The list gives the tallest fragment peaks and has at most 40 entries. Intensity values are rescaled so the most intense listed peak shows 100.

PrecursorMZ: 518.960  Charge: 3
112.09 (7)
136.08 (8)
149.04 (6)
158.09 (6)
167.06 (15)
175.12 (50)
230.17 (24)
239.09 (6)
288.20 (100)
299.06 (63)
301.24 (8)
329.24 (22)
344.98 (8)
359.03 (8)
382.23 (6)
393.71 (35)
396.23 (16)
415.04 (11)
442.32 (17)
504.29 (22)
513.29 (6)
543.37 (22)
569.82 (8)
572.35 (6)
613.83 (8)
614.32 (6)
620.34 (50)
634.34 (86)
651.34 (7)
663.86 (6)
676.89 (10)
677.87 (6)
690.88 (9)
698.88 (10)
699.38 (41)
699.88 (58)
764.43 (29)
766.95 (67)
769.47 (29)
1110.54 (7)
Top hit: (tmt)-VLTPELYAELR and a sodium ion in place of a proton (+21.982 Da), position not fixed by the fragments (0.90)
Organism: Mus musculus
Observed mass: 1553.858 Da
Peaks accounted for: imm(R-NH3) = 112.09, imm(Y) = 136.08, y1-NH3+ = 158.09, y1+ = 175.12, cleaved tag = 230.17, y2+ = 288.20, a1+ = 301.24, b1+ = 329.24, b2+ = 442.32, prec-NH3+++ = 513.29, b3+ = 543.37, y10++ = 613.83, y5+ = 651.34, y6+ = 764.43

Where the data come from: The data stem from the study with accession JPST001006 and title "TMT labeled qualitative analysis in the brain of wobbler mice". Biological source: Mus musculus. Sample conditions: material: brain; tmt mix: wobbler and wild type; fraction: 12. Protease used: trypsin. Note that the instrument was Q Exactive.